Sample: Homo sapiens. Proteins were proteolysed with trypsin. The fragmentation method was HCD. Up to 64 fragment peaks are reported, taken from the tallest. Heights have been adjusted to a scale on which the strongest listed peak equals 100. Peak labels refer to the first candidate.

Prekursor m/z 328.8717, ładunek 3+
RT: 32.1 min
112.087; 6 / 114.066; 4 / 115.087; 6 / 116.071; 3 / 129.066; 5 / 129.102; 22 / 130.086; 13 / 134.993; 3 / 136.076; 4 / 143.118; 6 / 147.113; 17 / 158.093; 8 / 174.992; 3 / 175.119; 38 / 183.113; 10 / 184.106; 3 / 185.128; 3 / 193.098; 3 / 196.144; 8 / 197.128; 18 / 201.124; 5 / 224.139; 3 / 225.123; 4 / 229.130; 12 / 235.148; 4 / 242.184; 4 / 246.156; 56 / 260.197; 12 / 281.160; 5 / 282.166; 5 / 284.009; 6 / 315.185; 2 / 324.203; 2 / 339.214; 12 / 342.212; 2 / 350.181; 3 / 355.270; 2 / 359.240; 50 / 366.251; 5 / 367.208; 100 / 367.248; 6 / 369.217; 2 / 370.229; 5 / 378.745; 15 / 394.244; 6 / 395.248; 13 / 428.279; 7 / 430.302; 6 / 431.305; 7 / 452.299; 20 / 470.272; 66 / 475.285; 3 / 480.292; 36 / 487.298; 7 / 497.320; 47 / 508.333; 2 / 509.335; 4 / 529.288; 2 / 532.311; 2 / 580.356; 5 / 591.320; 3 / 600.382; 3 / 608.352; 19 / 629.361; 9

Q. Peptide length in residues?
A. 8 amino acid residues.

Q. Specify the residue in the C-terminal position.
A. Arginine [R].

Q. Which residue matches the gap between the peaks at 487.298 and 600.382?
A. The step is 113.084; leucine or isoleucine (L/I) has residue mass 113.084 and matches it.

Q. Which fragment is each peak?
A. 175.119 (y1), 246.156 (y2), 359.240 (y3), 487.298 (y4), 600.382 (y5), 378.745 (y6(2+)), 428.279 (y7(2+)), 370.229 (b6(2+)), 158.093 (y1-17), 229.130 (y2-17), 342.212 (y3-17), 470.272 (y4-17), 367.208 (b3-18), 184.106 (b3-18(2+)), 480.292 (b4-18), 608.352 (b5-18), 201.124 (a2), 185.128 (int LA), 497.320 (int VRLQ), 112.087 (R-17 immonium)

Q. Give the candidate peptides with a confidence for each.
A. {"EVRLQLAR": "secure"}

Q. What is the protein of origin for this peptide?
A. Proteasome assembly chaperone 1 (PSMG1, O95456), residues 36 to 43.

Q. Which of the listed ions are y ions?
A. y1, y2, y3, y4, y5, y6 and y7.

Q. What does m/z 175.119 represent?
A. mz=175.119; ion=y1; description=the last residue (R), charge 1+

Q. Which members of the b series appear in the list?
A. b6.